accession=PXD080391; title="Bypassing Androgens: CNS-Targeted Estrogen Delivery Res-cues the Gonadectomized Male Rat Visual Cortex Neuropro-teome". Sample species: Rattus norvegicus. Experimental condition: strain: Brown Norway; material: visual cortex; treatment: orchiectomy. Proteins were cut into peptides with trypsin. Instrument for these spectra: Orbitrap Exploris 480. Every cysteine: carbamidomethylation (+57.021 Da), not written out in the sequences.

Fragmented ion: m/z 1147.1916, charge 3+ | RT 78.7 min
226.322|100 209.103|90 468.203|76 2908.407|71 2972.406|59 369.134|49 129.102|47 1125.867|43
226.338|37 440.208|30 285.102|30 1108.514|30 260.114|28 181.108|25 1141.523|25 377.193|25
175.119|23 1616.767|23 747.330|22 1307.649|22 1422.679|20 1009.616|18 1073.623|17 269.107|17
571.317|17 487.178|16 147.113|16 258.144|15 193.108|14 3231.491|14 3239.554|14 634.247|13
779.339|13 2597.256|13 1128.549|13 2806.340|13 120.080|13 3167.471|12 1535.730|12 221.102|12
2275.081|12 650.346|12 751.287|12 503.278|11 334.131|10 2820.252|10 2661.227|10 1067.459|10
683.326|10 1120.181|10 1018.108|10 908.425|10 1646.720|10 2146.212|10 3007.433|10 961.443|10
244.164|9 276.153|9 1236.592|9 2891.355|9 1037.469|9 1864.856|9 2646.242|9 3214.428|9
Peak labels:
imm(F) 120.08
y_1-H2O 129.10
y_1 147.11
y_2-H2O 258.14
b_2 269.11
y_2 276.15
b_4 487.18
y_4 503.28
b_5 634.25
y_5 650.35
b_6 747.33
b_13-H2O^2+ 779.34
y_7 908.43
y_8 1037.47
y_9 1108.51
precursor-NH3^3+ 1141.52
y_10 1236.59
y_11 1307.65
y_12 1422.68
y_13 1535.73
b_14 1646.72
y_16 1864.86
b_23 2661.23
y_24 2806.34
y_26-NH3 3007.43
Proposed peptides:
1. HMM[+15.9949]AFIEQEANEKAEEIDAKAEEEFNIEK (prob. 55%)
2. HM[+15.9949]MAFIEQEANEKAEEIDAKAEEEFNIEK (prob. 45%)
Too few site-determining ions to place the modification firmly.